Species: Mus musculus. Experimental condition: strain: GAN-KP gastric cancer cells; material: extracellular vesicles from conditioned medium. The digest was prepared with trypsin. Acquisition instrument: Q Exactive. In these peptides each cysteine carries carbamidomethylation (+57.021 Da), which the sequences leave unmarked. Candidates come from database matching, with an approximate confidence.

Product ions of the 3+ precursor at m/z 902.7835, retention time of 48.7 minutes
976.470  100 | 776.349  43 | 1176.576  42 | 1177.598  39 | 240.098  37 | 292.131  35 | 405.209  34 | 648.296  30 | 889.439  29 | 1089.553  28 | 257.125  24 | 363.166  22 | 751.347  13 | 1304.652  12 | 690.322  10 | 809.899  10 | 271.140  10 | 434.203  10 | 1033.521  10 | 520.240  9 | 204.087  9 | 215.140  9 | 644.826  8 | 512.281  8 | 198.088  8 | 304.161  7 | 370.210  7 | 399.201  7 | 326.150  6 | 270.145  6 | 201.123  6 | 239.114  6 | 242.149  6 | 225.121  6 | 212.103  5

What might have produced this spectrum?
YQAAQQLQTLEQQSISLQQDTER (high)

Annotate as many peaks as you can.
201.123 = SI internal | 215.140 = TL internal | 242.149 = QL internal | 257.125 = QQ internal | 271.140 = QAA internal | 292.131 = b2 | 304.161 = y2 | 363.166 = b3 | 370.210 = QQL internal | 399.201 = QAAQ internal | 405.209 = y3 | 434.203 = b4 | 520.240 = y4 | 648.296 = y5 | 690.322 = b6 | 776.349 = y6 | 889.439 = y7 | 976.470 = y8 | 1089.553 = y9 | 1176.576 = y10 | 1304.652 = y11

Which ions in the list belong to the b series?
b2, b3, b4 and b6.

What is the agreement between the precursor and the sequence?
Calculated m/z 902.7825 implies an error of +1.1 ppm.